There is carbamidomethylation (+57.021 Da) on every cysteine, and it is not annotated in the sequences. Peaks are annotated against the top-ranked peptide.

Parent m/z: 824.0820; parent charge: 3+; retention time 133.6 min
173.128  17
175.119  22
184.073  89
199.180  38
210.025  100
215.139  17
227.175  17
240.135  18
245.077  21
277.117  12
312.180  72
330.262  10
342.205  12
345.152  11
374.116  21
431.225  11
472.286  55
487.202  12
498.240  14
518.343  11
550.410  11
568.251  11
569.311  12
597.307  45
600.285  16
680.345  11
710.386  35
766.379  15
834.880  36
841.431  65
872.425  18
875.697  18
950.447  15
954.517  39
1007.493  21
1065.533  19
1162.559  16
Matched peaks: 175.119 = y1 +R | 312.180 = y2 +H | 498.240 = y4 +AD | 597.307 = y5 +V | 710.386 = y6 +I | 841.431 = y7 +M | 954.517 = y8 +L | 227.175 = b2 +IL | 342.205 = b3 +D | 600.285 = b5 +EE | 199.180 = a2 | 374.116 = int(DEE) | 487.202 = int(LDEE)
Best hit: ILDEEVFEGDIQQLMIVADHR, probability 99%
Modifications: none | Intensity explained: 41% | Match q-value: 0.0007 | Protein match: Collagen alpha-1(V) chain isoform X1 (LOC106562962, A0A1S3KZ47) | Protein positions: 208-228 | Protein's organism: Salmo salar | Neutral mass: 2469.224 Da | Stretches of unproven order: V6-Q13, A18-D19

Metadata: Sample origin: Salmo salar. Experimental condition: material: blood plasma. Proteins were subjected to digestion with trypsin. These spectra were measured on Q Exactive.